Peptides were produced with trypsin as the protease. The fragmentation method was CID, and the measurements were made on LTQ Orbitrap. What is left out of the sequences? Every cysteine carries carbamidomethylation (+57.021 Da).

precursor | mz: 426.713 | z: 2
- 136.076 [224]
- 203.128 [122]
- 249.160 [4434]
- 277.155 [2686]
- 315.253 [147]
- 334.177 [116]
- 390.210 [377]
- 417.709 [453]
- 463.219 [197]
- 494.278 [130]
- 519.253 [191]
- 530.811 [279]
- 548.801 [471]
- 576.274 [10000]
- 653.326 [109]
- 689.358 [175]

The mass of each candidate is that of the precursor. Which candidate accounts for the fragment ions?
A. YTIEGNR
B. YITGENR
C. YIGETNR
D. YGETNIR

Answer C: YIGETNR.

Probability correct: 0.99
Annotated peaks:
- 576.27: y5
- 249.16: a2
- 277.16: b2
- 417.71: prec-H2O²⁺
- 390.21: y3
- 136.08: immonium Y
- 463.22: b4
- 519.25: y4
- 689.36: y6
- 334.18: b3